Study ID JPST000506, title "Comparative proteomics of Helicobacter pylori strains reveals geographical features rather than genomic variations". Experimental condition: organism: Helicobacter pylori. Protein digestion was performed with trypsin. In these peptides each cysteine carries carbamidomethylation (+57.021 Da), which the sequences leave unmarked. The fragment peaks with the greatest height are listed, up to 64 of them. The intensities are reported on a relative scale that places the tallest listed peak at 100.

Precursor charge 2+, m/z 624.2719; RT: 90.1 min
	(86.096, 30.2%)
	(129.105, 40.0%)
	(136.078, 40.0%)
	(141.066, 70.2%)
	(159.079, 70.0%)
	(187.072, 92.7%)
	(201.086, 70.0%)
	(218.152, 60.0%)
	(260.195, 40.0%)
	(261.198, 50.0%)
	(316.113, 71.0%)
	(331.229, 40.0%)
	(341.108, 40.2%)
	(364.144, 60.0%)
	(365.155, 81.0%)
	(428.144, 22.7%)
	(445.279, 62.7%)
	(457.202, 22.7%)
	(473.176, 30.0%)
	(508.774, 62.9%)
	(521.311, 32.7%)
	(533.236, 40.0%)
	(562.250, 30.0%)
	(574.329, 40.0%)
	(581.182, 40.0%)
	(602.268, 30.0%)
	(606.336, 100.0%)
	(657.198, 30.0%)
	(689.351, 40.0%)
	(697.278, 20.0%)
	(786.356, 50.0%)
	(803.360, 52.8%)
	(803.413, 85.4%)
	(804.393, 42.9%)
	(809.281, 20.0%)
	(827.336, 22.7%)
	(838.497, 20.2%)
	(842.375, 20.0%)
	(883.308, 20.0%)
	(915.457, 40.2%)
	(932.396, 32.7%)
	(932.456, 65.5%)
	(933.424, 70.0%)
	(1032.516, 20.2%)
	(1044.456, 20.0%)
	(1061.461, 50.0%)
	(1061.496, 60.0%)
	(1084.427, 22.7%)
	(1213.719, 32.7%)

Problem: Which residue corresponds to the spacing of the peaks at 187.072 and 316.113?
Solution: With a residue mass of 129.043, glutamate (E) matches the gap of 129.041.

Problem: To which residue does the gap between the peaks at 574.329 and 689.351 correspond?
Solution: The residue matching the gap of 115.022 is aspartate (D), residue mass 115.027.

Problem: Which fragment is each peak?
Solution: 218.152 y2 | 331.229 y3 | 445.279 y4 | 574.329 y5 | 689.351 y6 | 1061.461 y9 | 187.072 b2 | 316.113 b3 | 786.356 y7-17 | 1044.456 y9-17 | 657.198 b6-17 | 1084.427 b10-17 | 159.079 a2 | 86.096 Imm-L/I

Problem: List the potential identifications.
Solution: GEEENDENLAK - 99%

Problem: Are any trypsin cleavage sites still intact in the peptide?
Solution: No.

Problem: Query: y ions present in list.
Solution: y2, y3, y4, y5, y6 and y9.

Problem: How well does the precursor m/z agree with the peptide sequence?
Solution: Compared with the calculated m/z (624.2729), the error amounts to -1.7 ppm.